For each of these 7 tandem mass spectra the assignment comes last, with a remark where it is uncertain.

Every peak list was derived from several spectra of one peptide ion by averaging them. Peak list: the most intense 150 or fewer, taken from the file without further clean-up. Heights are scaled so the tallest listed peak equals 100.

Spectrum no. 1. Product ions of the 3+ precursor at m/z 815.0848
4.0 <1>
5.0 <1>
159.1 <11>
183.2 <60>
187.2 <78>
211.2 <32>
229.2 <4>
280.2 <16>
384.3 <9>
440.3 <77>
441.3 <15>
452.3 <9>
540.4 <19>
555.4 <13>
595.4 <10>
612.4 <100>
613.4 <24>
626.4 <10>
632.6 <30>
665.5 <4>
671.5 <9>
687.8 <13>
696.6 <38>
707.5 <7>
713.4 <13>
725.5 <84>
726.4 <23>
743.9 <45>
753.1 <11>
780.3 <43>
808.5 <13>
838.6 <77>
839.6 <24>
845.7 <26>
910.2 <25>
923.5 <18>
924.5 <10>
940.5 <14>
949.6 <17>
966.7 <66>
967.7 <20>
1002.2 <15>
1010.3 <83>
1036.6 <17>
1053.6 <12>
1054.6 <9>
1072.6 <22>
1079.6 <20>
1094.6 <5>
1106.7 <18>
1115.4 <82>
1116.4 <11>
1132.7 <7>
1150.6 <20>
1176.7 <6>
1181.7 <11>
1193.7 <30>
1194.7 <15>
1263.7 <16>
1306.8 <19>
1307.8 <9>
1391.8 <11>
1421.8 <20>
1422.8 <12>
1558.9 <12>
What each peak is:
- a2, 187.2
- y3, 440.3
- y3 M+1, 441.3
- y9^2, 540.4
- y4, 555.4
- y5-NH3, 595.4
- y5, 612.4
- y5 M+1, 613.4
- y6-H2O, 707.5
- y6, 725.5
- y6 M+1, 726.4
- y19^3, 743.9
- y13^2, 780.3
- y7, 838.6
- y7 M+1, 839.6
- y14^2, 845.7
- y15^2, 910.2
- y8-NH3, 949.6
- y8 or y16^2, 966.7
- y17^2, 1010.3
- y9, 1079.6
- y19^2, 1115.4
- y10-NH3, 1176.7
- y10, 1193.7
- y10 M+1, 1194.7
- y11, 1306.8
- y11 M+1, 1307.8
- y12, 1421.8
- y12 M+1, 1422.8
- y13, 1558.9
Top hit: DVPLSIEMHDINLQLLGDHQR
P(correct): 99%

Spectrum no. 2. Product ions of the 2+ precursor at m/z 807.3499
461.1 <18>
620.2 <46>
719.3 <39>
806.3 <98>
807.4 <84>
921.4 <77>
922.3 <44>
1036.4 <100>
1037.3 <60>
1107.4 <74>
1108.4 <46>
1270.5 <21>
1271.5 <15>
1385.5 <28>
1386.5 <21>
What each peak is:
- y8^2, 461.1
- y5, 620.2
- y6, 719.3
- y8, 921.4
- y8 M+1, 922.3
- y9, 1036.4
- y9 M+1, 1037.3
- y10, 1107.4
- y10 M+1, 1108.4
- y11, 1270.5
- y11 M+1, 1271.5
- y12, 1385.5
- y12 M+1, 1386.5
Top hit: EVDYADN[+0.9840]SVTENTR
P(correct): 98%

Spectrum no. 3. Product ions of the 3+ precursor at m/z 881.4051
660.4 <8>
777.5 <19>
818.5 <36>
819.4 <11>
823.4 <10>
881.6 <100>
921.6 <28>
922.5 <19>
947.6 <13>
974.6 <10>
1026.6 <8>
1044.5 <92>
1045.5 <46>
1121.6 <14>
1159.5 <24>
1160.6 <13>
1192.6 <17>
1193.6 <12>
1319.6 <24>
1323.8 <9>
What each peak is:
- y5, 660.4
- y7, 818.5
- y7 M+1, 819.4
- b9, 921.6
- b9 M+1, 922.5
- y8, 947.6
- y9-H2O, 1026.6
- y9, 1044.5
- y9 M+1, 1045.5
- y10, 1159.5
- y10 M+1, 1160.6
- b12-H2O, 1192.6
- b12-H2O M+1, 1193.6
- y11, 1319.6
- b13, 1323.8
Top hit: AAEQLHTAVMSALC[+57.0215]DPETGEC[+57.0215]PVR
P(correct): 90%

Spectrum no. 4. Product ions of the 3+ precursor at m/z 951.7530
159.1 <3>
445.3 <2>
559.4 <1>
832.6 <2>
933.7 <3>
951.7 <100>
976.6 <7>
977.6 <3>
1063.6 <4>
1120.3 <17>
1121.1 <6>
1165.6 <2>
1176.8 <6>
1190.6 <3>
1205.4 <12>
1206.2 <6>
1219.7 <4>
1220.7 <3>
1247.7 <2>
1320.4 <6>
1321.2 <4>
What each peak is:
- immonium W, 159.1
- b4, 445.3
- y8, 976.6
- y8 M+1, 977.6
- y21^2, 1120.3
- y22^2, 1176.8
- y23^2, 1205.4
- y11, 1219.7
- y11 M+1, 1220.7
- y25^2, 1320.4
Top hit: DVETGLDASTSDRDGDAGDNPSWFTPK
P(correct): 60%

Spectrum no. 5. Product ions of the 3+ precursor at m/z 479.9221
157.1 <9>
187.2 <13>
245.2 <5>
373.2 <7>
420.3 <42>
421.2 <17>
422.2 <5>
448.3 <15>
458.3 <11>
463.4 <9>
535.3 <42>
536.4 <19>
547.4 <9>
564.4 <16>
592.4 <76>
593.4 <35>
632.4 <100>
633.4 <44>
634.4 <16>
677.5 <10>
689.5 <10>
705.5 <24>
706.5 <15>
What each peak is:
- y3, 420.3
- y3 M+1, 421.2
- y4, 535.3
- y4 M+1, 536.4
- b6, 592.4
- b6 M+1, 593.4
- y5, 632.4
- y5 M+1, 633.4
- b7, 705.5
Top hit: AGNHVIITPDIC[+57.0215]K
P(correct): 90%

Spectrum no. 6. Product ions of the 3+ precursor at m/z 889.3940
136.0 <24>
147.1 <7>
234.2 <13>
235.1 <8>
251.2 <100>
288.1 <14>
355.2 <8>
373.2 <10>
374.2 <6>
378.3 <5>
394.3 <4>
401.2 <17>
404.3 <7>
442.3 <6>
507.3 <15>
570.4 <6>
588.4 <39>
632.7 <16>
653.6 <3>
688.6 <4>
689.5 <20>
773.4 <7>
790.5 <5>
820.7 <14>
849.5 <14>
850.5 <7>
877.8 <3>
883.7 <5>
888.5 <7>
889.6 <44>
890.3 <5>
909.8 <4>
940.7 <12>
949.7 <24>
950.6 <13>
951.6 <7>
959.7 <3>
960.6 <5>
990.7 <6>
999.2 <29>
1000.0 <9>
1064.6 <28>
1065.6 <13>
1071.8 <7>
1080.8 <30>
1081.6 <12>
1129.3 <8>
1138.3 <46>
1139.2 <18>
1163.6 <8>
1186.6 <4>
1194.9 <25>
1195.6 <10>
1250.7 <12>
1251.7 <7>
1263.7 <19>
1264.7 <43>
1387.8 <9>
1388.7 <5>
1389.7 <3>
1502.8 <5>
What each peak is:
- immonium Y, 136.0
- y1, 147.1
- y2, 234.2
- a2, 251.2
- y4, 404.3
- b4, 507.3
- y6-H2O, 570.4
- y6, 588.4
- y7, 689.5
- y15^2, 820.7
- y8, 849.5
- y8 M+1, 850.5
- precursor-H2O^3, 883.7
- y17^2, 949.7
- y9-NH3, 960.6
- y18^2, 999.2
- y10, 1064.6
- y10 M+1, 1065.6
- y19^2, 1080.8
- y20-H2O^2, 1129.3
- y20^2, 1138.3
- y11, 1163.6
- y21^2, 1194.9
- y12, 1250.7
- y13, 1387.8
- y13 M+1, 1388.7
- y14, 1502.8
Top hit: DYLDYVEEHDHSVSQC[+57.0215]TPSGLSK
P(correct): 99%

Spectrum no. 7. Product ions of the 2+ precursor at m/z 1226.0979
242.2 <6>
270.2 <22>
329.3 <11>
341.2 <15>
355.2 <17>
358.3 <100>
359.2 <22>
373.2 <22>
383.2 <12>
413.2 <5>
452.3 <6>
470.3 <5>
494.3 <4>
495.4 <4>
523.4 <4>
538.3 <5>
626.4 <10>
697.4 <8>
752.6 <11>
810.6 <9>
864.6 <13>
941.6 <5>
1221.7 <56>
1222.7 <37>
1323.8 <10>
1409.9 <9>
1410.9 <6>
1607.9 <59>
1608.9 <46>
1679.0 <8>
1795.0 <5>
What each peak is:
- b3-H2O, 270.2
- y3-NH3, 341.2
- y3, 358.3
- y3 M+1, 359.2
- a4, 373.2
- b4-H2O, 383.2
- y7, 752.6
- b9, 941.6
- y12, 1221.7
- y12 M+1, 1222.7
- y14, 1409.9
- y14 M+1, 1410.9
- y16, 1607.9
- y16 M+1, 1608.9
- y17, 1679.0
- b18-H2O, 1795.0
Top hit: AESIQEDAPTSTPEDAGLPALPNK
P(correct): 90%

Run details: Derived from Zea mays. Fragment ions were generated by HCD. Fragment m/z values are accurate only to about 0.5.